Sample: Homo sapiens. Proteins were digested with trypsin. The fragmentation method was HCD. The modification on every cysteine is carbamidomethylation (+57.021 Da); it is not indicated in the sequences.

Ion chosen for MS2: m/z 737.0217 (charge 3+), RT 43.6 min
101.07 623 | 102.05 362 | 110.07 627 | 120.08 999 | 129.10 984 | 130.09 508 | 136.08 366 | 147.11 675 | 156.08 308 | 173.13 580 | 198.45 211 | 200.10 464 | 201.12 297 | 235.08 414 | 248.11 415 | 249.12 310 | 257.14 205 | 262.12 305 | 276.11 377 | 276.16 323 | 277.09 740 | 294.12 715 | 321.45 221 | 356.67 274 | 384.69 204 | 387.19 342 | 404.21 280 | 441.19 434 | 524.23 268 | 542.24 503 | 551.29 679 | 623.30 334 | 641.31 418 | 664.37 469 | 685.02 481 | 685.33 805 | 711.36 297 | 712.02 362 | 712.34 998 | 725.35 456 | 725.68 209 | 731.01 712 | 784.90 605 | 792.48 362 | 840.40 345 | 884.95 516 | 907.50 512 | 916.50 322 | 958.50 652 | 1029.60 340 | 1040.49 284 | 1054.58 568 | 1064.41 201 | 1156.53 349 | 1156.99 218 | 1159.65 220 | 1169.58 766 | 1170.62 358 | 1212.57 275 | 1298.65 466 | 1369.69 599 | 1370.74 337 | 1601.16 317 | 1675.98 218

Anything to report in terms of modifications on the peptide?
Yes, report acetylation on the N-terminus.

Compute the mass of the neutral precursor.
A neutral mass of 2208.043 Da follows from (m/z − 1.00728) × 3.

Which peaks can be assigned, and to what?
Q immonium	101.07
E immonium	102.05
H immonium	110.07
F immonium	120.08
y1-18	129.10
y1-17	130.09
y1	147.11
int. TV-28	173.13
int. AQ	200.10
int. TV	201.12
b2-18	276.11
y2	276.16
b2-17	277.09
b2	294.12
b6(2+)	356.67
y3-17	387.19
y3	404.21
b3	441.19
b4-18	524.23
b4	542.24
y4	551.29
b5-18	623.30
b5	641.31
y5	664.37
y11(2+)	685.33
b6	712.34
p-18(3+)	731.01
y13(2+)	784.90
y6	792.48
b7	840.40
y15(2+)	884.95
y7	907.50
y16(2+)	958.50
b9	1040.49
y8	1054.58
y9	1169.58
y10	1298.65
y11	1369.69

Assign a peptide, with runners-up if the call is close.
[Acetyl]-NHFTVAQAEDFDKLFQEK
Estimated probability: 99%

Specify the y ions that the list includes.
y1, y2, y3, y4, y5, y6, y7, y8, y9, y10, y11, y13, y15 and y16.

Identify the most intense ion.
The peak at m/z 120.08 is F immonium: the immonium ion of phenylalanine.

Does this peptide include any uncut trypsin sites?
1; cleavage was missed after K13.